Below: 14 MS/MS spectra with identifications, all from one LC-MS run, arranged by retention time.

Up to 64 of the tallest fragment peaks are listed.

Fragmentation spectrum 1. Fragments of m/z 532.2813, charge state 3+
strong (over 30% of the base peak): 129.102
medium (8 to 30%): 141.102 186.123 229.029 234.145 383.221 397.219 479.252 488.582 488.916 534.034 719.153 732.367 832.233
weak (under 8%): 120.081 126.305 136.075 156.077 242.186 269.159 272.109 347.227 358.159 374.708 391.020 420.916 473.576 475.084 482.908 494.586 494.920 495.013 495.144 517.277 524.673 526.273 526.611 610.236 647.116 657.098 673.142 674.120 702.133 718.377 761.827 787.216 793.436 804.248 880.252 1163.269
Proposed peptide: KERELHEKFEHL
Est. probability: 90%
Calculated monoisotopic mass: 1593.8263 Da
Bond coverage: 3 of 11
Source protein: Septin-8 (SEPTIN8, Q92599)
Measured neutral mass: 1593.822 Da
Explained peaks:
mz,ion
269.159,y2
793.436,b6
397.219,b6^2
732.367,b11^2
517.277,b8-NH3^2
526.273,p-H2O^3
526.611,p-NH3^3
120.081,F immonium

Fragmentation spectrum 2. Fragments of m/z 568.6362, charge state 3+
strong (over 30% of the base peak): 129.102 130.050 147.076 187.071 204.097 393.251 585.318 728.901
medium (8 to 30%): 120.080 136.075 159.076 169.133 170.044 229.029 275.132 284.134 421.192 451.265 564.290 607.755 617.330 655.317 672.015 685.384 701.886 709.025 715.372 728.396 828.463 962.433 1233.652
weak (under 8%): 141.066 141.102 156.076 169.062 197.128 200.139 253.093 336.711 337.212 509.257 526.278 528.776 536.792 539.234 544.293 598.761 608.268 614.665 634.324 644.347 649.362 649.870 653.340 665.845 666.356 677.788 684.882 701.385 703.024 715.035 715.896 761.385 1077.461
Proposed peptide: KIESEKGKDAFPVAGQ
Est. probability: 90%
Calculated monoisotopic mass: 1702.8890 Da
Bond coverage: 5 of 15
Source protein: UV excision repair protein RAD23 homolog B (RAD23B, P54727)
Measured neutral mass: 1702.887 Da
Explained peaks:
mz,ion
147.076,y1
204.097,y2
275.132,y3
1233.652,b11
617.330,b11^2
665.845,b12^2
130.050,y1-NH3
187.071,y2-NH3
120.080,F immonium

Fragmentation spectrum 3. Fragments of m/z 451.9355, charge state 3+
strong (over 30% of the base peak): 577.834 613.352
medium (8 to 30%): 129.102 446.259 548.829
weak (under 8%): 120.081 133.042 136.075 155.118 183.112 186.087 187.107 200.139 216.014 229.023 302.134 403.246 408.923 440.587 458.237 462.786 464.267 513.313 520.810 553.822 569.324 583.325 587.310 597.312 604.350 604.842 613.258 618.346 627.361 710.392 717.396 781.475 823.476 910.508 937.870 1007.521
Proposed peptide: KANLSLLRRPGE
Est. probability: 99%
Calculated monoisotopic mass: 1352.7888 Da
Bond coverage: 6 of 11
Source protein: Splicing factor, proline- and glutamine-rich (SFPQ, P23246)
Measured neutral mass: 1352.785 Da
Explained peaks:
mz,ion
302.134,y3
458.237,y4
464.267,y8^2
520.810,y9^2
577.834,y10^2
613.352,y11^2
200.139,b2
597.312,y5-NH3
710.392,y6-NH3
823.476,y7-NH3
910.508,y8-NH3
569.324,y10-NH3^2
604.350,y11-H2O^2
604.842,y11-NH3^2
183.112,b2-NH3
446.259,p-NH3^3
186.087,internal AN

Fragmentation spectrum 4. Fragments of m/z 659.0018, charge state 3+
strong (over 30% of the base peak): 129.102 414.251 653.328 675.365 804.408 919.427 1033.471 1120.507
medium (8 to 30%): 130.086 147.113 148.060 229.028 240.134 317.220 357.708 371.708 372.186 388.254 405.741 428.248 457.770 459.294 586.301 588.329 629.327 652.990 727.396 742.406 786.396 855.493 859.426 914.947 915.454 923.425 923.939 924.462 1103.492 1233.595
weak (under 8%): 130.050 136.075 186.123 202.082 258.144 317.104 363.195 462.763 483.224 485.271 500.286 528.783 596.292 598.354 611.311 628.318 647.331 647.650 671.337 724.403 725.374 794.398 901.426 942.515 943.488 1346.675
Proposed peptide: KEGGKELLSNDESEAAGLK
Est. probability: 99%
Calculated monoisotopic mass: 1973.9906 Da
Bond coverage: 16 of 18
Source protein: PH and SEC7 domain-containing protein 3 (PSD3, Q9NYI0)
Measured neutral mass: 1973.984 Da
Explained peaks:
mz,ion
147.113,y1
317.220,y3
388.254,y4
459.294,y5
588.329,y6
675.365,y7
804.408,y8
919.427,y9
1033.471,y10
1120.507,y11
1233.595,y12
1346.675,y13
859.426,y17^2
923.939,y18^2
258.144,b2
372.186,b4
500.286,b5
629.327,b6
742.406,b7
371.708,b7^2
855.493,b8
428.248,b8^2
942.515,b9
528.783,b10^2
586.301,b11^2
914.947,b18^2
129.102,y1-H2O
130.086,y1-NH3
786.396,y8-H2O
901.426,y9-H2O
1103.492,y11-NH3
915.454,y18-NH3^2
240.134,b2-H2O
611.311,b6-H2O
724.403,b7-H2O
725.374,b7-NH3
363.195,b7-NH3^2
462.763,b9-H2O^2
652.990,p-H2O^3
653.328,p-NH3^3
186.123,internal GK
202.082,internal SN

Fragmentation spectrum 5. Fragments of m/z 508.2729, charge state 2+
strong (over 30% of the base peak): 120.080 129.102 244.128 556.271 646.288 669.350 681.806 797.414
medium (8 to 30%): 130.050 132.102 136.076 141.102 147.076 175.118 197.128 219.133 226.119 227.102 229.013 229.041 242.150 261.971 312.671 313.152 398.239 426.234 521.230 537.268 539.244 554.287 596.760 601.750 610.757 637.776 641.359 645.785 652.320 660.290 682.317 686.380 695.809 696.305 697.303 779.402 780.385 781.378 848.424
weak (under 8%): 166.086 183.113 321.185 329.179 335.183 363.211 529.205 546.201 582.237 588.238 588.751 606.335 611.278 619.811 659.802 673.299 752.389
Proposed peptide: KDPTNIQLS
Est. probability: 99%
Calculated monoisotopic mass: 1014.5346 Da
Bond coverage: 4 of 8
Source protein: Isoform 2 of Spectrin alpha chain, non-erythrocytic 1 (SPTAN1, Q13813-2)
Measured neutral mass: 1014.531 Da
Explained peaks:
mz,ion
219.133,y2
244.128,b2
556.271,b5
669.350,b6
335.183,b6^2
797.414,b7
329.179,y3-H2O
226.119,b2-H2O
227.102,b2-NH3
539.244,b5-NH3
652.320,b6-NH3
779.402,b7-H2O
780.385,b7-NH3
641.359,a6
313.152,internal PTN
426.234,internal PTNI

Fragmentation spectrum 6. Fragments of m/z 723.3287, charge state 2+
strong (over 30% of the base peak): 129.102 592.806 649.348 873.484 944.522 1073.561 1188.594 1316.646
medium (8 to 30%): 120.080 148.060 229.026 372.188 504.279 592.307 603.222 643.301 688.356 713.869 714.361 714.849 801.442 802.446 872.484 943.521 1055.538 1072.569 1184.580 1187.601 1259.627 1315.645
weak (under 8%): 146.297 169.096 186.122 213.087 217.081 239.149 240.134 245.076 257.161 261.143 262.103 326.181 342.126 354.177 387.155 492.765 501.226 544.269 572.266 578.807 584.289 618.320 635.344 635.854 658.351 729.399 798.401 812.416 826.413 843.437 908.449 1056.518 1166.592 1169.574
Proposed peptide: KIFDPQNPDENE
Est. probability: 90%
Calculated monoisotopic mass: 1444.6470 Da
Bond coverage: 5 of 11
Source protein: Crk-like protein (CRKL, P46109)
Measured neutral mass: 1444.643 Da
Explained peaks:
mz,ion
148.060,y1
262.103,y2
603.222,y5
504.279,b4
729.399,b6
843.437,b7
245.076,y2-NH3
826.413,b7-NH3
120.080,F immonium

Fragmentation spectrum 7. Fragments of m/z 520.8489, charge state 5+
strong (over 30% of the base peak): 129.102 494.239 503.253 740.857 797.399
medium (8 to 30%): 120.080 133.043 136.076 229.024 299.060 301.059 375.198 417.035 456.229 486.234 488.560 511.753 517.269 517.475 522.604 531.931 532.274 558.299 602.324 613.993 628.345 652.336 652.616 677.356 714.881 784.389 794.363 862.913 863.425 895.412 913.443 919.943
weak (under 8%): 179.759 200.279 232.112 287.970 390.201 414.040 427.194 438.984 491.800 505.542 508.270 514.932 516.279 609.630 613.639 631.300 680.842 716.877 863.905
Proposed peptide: KRIDDGHRLC(cam)NDLMNC(cam)VQERA
Est. probability: 90%
Calculated monoisotopic mass: 2599.2166 Da
Bond coverage: 8 of 20
Source protein: Protein kinase C and casein kinase substrate in neurons protein 1 (PACSIN1, Q9BY11)
Measured neutral mass: 2599.208 Da
Explained peaks:
mz,ion
375.198,y3
503.253,y4
602.324,y5
628.345,b5
740.857,b12^2
494.239,b12^3
797.399,b13^2
531.931,b13^3
862.913,b14^2
919.943,b15^2
613.639,b15^3
486.234,y4-NH3
133.043,C(cam) immonium

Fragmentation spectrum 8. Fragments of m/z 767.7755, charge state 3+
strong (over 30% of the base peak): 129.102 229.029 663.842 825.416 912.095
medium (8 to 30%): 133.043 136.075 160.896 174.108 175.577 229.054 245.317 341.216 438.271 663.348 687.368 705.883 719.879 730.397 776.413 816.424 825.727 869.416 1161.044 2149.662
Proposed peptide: KDIIRQPSEEEIIKLAPPPK
Est. probability: 90%
Calculated monoisotopic mass: 2300.3104 Da
Bond coverage: 5 of 19
Source protein: Astrocytic phosphoprotein PEA-15 (PEA15, Q15121)
Measured neutral mass: 2300.305 Da
Explained peaks:
mz,ion
341.216,y3
438.271,y4
663.348,b11^2
719.879,b12^2
776.413,b13^2
129.102,y1-H2O

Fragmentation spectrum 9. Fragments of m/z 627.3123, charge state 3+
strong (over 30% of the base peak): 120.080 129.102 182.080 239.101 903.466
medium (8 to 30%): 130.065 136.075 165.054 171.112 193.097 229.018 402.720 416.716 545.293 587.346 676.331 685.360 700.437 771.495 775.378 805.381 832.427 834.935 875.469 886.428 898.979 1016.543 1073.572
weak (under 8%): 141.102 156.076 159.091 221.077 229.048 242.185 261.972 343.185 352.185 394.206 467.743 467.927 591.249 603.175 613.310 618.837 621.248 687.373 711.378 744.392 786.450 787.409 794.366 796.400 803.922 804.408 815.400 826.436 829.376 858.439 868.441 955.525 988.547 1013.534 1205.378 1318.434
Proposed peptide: KEQKDWFIEMPTEAK
Est. probability: 90%
Calculated monoisotopic mass: 1878.9186 Da
Bond coverage: 4 of 14
Source protein: Microtubule-associated protein 2 (MAP2, P11137)
Measured neutral mass: 1878.915 Da
Explained peaks:
mz,ion
545.293,y5
676.331,y6
805.381,y7
815.400,b6
129.102,y1-H2O
787.409,a6
120.080,F immonium
159.091,W immonium
Another precursor seems to contribute: KLSQNNFALGY (2+, m/z 627.83): y1 182.080, y2 239.101, b2 242.185, y3 352.185, b6 685.360, b7 832.427, b8 903.466, b10 1073.572

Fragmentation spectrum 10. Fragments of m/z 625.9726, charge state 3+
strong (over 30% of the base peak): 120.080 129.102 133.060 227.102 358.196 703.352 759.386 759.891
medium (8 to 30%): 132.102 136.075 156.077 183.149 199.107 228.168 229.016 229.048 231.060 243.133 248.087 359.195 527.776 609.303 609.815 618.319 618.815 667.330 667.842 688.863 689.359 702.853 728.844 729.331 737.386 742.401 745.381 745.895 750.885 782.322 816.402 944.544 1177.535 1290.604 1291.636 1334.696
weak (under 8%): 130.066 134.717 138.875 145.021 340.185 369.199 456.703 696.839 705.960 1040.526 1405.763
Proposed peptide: KKIQDEQTTYVFFDN
Est. probability: 90%
Calculated monoisotopic mass: 1874.9050 Da
Bond coverage: 6 of 14
Source protein: Junctional adhesion molecule C (JAM3, Q9BX67)
Measured neutral mass: 1874.896 Da
Explained peaks:
mz,ion
133.060,y1
248.087,y2
129.102,b2^2
742.401,b6
618.319,b10^2
1334.696,b11
667.842,b11^2
231.060,y2-NH3
527.776,b9-H2O^2
609.303,b10-H2O^2
609.815,b10-NH3^2
120.080,F immonium
136.075,Y immonium
618.815,b10^2 M+1

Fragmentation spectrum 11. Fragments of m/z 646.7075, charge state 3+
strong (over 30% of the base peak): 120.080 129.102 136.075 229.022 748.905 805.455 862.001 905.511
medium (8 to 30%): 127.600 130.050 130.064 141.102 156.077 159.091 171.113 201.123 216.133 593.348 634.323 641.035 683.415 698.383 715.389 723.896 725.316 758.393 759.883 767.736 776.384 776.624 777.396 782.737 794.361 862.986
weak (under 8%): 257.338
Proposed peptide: KSLLTQLRAEDLNIAPR
Est. probability: 90%
Calculated monoisotopic mass: 1937.1058 Da
Bond coverage: 6 of 16
Source protein: 2-aminoethanethiol dioxygenase (ADO, Q96SZ5)
Measured neutral mass: 1937.101 Da
Explained peaks:
mz,ion
683.415,y6
698.383,y12^2
748.905,y13^2
805.455,y14^2
862.001,y15^2
905.511,y16^2
216.133,b2
641.035,p-NH3^3

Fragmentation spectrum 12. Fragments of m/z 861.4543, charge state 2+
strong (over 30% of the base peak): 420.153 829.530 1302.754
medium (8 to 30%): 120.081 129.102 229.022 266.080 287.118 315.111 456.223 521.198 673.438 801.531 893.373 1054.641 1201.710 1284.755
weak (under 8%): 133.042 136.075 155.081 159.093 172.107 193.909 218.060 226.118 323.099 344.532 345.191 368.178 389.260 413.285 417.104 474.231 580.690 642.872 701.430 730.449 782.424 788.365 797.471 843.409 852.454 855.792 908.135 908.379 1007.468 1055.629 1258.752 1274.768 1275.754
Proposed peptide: KKGVLFGVPGAFTPGC(cam)S
Est. probability: 99%
Calculated monoisotopic mass: 1720.8971 Da
Bond coverage: 9 of 16
Source protein: Peroxiredoxin-5, mitochondrial (PRDX5, P30044)
Measured neutral mass: 1720.894 Da
Explained peaks:
mz,ion
266.080,y2
323.099,y3
420.153,y4
521.198,y5
893.373,y9
413.285,b4
673.438,b6
730.449,b7
829.530,b8
1054.641,b11
1201.710,b12
1302.754,b13
1284.755,b13-H2O
642.872,b13-H2O^2
801.531,a8
852.454,p-H2O^2
155.081,internal PG
218.060,internal GC(cam)
226.118,internal PGA
315.111,internal PGC(cam)
474.231,internal PGAFT
120.081,F immonium
133.042,C(cam) immonium

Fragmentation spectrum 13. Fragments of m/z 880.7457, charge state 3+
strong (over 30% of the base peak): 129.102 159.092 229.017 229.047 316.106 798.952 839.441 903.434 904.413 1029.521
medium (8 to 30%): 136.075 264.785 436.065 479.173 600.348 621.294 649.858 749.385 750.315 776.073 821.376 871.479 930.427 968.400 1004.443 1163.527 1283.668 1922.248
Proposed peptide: KLDELGSKGLWADC(cam)VM(ox)ATGLYHC(cam)
Est. probability: 90%
Calculated monoisotopic mass: 2639.2182 Da
Bond coverage: 7 of 22
Source protein: Claudin-11 (CLDN11, O75508)
Measured neutral mass: 2639.215 Da
Explained peaks:
mz,ion
316.106,y2
479.173,y3
750.315,y6
821.376,y7
968.400,y8
871.479,b8
649.858,b12^2
136.075,Y immonium
159.092,W immonium

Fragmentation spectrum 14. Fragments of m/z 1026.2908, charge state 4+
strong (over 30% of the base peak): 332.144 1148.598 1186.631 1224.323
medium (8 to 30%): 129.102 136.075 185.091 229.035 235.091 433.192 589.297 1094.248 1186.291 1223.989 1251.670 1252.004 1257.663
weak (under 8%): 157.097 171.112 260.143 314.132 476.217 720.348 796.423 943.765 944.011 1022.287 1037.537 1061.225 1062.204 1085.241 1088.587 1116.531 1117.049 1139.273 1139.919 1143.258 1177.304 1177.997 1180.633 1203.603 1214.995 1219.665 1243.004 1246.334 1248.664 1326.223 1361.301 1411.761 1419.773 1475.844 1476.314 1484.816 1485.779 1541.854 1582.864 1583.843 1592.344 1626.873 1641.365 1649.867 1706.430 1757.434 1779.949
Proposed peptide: KMTDIMTEGITIVEDINKRREPLPSLEAVYLITPSE
Est. probability: 90%
Calculated monoisotopic mass: 4101.1378 Da
Bond coverage: 13 of 35
Source protein: Syntaxin-binding protein 1 (STXBP1, P61764)
Measured neutral mass: 4101.134 Da
Explained peaks:
mz,ion
235.091,y2
332.144,y3
433.192,y4
1641.365,y29^2
1757.434,y31^2
260.143,b2
476.217,b4
589.297,b5
720.348,b6
1037.537,b27^3
1061.225,b28^3
1094.248,b29^3
1148.598,b30^3
1186.291,b31^3
1223.989,b32^3
1257.663,b33^3
314.132,y3-H2O
1326.223,y23-H2O^2
157.097,internal PS-CO
171.112,internal GI
185.091,internal PS
136.075,Y immonium
1186.631,b31^3 M+1
1224.323,b32^3 M+1

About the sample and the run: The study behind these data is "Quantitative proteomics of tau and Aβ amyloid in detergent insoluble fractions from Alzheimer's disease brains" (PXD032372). Organism(s): Homo sapiens. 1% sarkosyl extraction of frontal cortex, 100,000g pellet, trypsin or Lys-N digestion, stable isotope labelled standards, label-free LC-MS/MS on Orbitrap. Conditions of this sample: material: frontal cortex; clinical group: Alzheimer's disease. The digestion used Lys-N. Run on Orbitrap Eclipse, fragmented with HCD.